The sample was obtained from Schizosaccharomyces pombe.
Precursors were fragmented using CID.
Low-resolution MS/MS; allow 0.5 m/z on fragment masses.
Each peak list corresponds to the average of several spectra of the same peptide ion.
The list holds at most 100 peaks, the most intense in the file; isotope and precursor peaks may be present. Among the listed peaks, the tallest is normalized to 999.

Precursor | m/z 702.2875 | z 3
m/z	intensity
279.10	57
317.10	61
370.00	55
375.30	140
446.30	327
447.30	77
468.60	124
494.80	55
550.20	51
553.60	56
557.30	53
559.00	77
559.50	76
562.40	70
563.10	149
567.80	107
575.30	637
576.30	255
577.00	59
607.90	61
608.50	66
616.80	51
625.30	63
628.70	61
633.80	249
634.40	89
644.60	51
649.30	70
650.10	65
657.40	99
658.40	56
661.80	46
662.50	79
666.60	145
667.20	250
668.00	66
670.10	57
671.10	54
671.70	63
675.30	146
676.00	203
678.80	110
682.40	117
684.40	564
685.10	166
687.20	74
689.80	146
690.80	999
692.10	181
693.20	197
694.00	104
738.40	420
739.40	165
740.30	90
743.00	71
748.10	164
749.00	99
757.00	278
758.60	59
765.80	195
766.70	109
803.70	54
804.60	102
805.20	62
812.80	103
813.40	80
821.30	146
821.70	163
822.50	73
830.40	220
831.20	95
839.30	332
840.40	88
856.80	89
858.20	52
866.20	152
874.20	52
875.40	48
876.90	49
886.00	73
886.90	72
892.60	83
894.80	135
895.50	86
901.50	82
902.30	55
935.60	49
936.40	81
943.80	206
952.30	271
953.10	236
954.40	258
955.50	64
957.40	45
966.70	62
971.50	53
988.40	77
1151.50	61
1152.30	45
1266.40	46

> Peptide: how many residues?
The peptide is 17 residues long.

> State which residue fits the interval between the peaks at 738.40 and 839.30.
Delta = 100.90; match: threonine (T) (residue mass 101.05).

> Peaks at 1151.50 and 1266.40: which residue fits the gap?
Between the peaks lies a gap of 114.90, matching aspartate (D), for which the residue mass is 115.03.

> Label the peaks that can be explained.
375.30 -> y3 +AER; 446.30 -> y4 +A; 575.30 -> y5 +E; 738.40 -> y6 +Y; 839.30 -> y7 +T; 954.40 -> y8 +D; 559.50 -> y9^2 +Y; 813.40 -> y13^2; 894.80 -> y14^2 +Y; 952.30 -> y15^2 +D; 317.10 -> b3 +SND; 988.40 -> b8; 494.80 -> b8^2; 1151.50 -> b9 +Y; 1266.40 -> b10 +D; 633.80 -> b10^2; 684.40 -> b11^2 +T; 765.80 -> b12^2 +Y; 830.40 -> b13^2 +E; 901.50 -> b15^2 +AA; 557.30 -> y5-H2O; 936.40 -> y8-H2O; 675.30 -> b11-H2O^2; 757.00 -> b12-H2O^2; 856.80 -> b14-H2O^2; 892.60 -> b15-H2O^2; 821.30 -> b13-H2O^2 or y7-H2O; 447.30 -> y4 isotope; 739.40 -> y6 isotope; 840.40 -> y7 isotope; 955.50 -> y8 isotope; 1152.30 -> b9 isotope

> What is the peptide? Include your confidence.
SNDYQHENYDTYEAAER - 99%

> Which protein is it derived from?
Pre-mRNA-processing protein prp40 (prp40, O14176), residues 180 to 196.

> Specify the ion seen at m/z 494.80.
m/z 494.80 corresponds to b8^2, i.e. the first 8 residues (SNDYQHEN), charge 2+.